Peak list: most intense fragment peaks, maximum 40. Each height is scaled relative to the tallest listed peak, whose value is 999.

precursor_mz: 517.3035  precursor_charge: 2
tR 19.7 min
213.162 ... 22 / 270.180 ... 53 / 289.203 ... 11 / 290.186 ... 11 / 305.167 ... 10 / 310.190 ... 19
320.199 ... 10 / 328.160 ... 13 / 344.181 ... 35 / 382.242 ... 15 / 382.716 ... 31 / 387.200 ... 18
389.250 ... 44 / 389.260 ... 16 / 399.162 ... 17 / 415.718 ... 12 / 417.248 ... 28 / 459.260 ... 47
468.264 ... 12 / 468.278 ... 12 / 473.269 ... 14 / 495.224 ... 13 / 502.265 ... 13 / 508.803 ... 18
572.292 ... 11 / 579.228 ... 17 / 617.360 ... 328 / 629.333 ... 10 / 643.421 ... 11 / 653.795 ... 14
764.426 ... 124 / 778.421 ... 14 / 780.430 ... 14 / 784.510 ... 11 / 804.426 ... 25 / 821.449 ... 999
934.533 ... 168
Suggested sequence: VLGFVTEIR
Confidence: 99%
Also possible: none in contention
Error: -4.2 ppm; Explained intensity: 85%; Bonds covered: 5 of 8; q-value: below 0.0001; Protein match: CvpA family protein (Amuc_1898, B2UNJ6); Position in protein: 272-280; Organism: Akkermansia muciniphila; Neutral mass: 1032.592 Da; Order taken from the database: V5-T6, E7-R9
Fragment assignments: 821.449 = y7 | 617.360 = b6 | 934.533 = y8 | 764.426 = y6 | 270.180 = b3 | 459.260 = y8-17^2 | 389.250 = a4 | 344.181 = TEI internal | 382.716 = y6^2 | 417.248 = b4 | 804.426 = y7-17 | 213.162 = b2

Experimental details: Species of origin: Akkermansia muciniphila ATCC BAA-835. Conditions of this sample: strain: ATCC BAA-835; treatment: monoculture; medium: BHI base medium; material: cell pellet; time: 24 h. Proteins were subjected to digestion with trypsin. Measured on timsTOF Pro.